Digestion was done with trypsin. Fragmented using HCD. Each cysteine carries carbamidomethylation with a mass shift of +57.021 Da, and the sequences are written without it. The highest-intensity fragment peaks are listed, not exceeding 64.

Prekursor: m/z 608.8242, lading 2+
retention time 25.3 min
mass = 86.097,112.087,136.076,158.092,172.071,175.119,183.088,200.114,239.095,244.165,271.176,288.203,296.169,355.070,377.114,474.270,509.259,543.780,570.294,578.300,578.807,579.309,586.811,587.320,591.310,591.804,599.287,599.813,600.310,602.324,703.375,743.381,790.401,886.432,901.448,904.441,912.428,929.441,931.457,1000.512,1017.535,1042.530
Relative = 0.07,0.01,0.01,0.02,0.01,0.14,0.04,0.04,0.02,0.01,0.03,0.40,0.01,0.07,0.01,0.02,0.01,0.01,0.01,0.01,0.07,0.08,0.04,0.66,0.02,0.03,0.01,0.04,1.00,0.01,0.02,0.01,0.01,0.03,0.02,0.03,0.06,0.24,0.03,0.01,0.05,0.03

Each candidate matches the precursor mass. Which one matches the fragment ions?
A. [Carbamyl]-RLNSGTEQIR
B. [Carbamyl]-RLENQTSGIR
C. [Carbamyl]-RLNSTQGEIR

[Carbamyl]-RLNSTQGEIR, option C. Number of matched b and y ions: 9 for A, 7 for B and 12 for C.

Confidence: very high, 99%
Interpreted peaks: 86.097 immonium L/I, 112.087 immonium R-17, 158.092 y1-17, 175.119 y1, 200.114 b1, 271.176 y2-17, 288.203 y2, 296.169 b2-17, 474.270 y4, 599.813 precursor-18^2, 600.310 precursor-17^2, 602.324 y5, 703.375 y6, 743.381 b6, 790.401 y7, 886.432 y8-18, 901.448 a8, 904.441 y8, 912.428 b8-17, 929.441 b8, 1000.512 y9-17, 1017.535 y9, 1042.530 b9